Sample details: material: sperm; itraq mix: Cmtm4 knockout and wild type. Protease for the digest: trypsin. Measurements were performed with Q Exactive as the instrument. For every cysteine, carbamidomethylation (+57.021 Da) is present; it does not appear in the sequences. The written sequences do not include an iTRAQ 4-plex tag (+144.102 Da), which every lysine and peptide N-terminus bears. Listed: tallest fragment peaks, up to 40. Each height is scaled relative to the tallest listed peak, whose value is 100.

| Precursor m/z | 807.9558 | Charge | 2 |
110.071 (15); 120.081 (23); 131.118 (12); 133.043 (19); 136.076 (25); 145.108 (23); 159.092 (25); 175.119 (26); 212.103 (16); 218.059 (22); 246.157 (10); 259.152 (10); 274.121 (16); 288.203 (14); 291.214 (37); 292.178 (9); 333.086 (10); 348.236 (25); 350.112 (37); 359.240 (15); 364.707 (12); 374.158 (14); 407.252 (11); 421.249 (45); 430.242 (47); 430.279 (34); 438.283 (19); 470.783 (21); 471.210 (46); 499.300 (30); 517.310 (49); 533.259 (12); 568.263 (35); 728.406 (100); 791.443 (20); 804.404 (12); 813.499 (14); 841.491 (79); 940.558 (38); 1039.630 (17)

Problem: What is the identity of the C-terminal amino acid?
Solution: N = asparagine.

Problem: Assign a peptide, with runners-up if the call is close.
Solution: TLASPNIVVILCGN - 99%

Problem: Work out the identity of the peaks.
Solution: imm C(cam) 133.04, whole tag 145.11, internal PN 212.10, internal CG 218.06, b1 246.16, internal LC 274.12, y3-NH3 333.09, y3 350.11, b2 359.24, b3 430.28, b4-H2O 499.30, b4 517.31, b6 728.41, a7 813.50, b7 841.49, b8 940.56, b9 1039.63

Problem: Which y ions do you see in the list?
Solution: y3.

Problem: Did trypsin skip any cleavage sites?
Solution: The peptide contains none.